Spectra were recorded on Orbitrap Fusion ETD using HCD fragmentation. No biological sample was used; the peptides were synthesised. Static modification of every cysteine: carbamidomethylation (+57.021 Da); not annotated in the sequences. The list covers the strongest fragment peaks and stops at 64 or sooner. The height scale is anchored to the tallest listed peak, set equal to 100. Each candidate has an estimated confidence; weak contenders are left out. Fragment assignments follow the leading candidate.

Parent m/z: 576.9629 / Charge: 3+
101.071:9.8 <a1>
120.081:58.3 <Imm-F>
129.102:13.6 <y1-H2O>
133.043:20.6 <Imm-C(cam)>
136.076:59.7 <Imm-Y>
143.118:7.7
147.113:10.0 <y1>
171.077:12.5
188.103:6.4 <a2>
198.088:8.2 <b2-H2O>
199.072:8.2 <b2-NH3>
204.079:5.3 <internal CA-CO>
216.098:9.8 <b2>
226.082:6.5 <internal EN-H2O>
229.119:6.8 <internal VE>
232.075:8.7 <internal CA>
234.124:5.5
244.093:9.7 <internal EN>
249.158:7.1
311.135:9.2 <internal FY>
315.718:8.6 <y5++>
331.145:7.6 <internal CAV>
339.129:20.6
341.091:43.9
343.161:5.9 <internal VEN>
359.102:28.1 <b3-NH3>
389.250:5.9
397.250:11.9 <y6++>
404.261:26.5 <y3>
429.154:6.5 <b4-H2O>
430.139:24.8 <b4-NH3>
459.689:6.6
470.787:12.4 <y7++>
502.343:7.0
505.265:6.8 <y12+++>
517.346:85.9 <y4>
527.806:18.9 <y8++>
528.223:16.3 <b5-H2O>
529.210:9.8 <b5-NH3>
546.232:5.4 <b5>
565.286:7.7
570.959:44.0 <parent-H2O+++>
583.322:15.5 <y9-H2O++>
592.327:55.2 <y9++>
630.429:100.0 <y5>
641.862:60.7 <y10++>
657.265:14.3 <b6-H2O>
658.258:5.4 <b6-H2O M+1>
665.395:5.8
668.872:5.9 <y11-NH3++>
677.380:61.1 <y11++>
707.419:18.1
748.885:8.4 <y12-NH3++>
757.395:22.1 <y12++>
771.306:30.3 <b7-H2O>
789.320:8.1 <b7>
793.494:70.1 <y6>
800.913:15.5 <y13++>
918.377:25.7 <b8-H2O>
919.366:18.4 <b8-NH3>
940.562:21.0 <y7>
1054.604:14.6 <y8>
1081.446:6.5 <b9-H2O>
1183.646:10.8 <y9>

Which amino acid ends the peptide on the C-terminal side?
Lysine [K].

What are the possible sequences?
{"QSCAVENFYILTRK": "99%"}